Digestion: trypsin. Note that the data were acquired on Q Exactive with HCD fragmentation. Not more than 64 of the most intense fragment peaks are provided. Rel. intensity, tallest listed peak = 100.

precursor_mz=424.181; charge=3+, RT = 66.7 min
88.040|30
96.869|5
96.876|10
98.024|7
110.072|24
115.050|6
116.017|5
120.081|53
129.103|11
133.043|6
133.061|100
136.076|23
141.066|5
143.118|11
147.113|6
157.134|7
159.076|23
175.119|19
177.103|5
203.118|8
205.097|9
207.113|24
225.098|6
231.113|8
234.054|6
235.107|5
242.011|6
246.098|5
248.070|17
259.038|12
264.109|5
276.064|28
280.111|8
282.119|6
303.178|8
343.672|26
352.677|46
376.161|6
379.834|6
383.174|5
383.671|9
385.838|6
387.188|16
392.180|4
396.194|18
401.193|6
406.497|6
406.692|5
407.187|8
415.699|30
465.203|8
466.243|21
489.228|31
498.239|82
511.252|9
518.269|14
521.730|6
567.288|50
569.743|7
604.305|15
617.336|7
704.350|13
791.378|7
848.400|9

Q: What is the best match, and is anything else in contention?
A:
1) DC[Carbamidomethyl]FGSHTYQR [high, 99%]

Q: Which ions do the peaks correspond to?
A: 88.040 -> a1, 110.072 -> imm H, 120.081 -> imm F, 133.043 -> imm C(cam), 136.076 -> imm Y, 175.119 -> y1, 177.103 -> int. FG-CO, 205.097 -> int. FG, 225.098 -> int. SH, 248.070 -> a2, 264.109 -> int. GSH-H2O, 276.064 -> b2, 282.119 -> int. GSH, 303.178 -> y2, 343.672 -> y5-H2O^2, 352.677 -> y5^2, 385.838 -> y9^3, 387.188 -> y6-H2O^2, 396.194 -> y6^2, 415.699 -> y7-H2O^2, 466.243 -> y3, 489.228 -> y8-H2O^2, 498.239 -> y8^2, 567.288 -> y4, 569.743 -> y9-NH3^2, 704.350 -> y5, 791.378 -> y6, 848.400 -> y7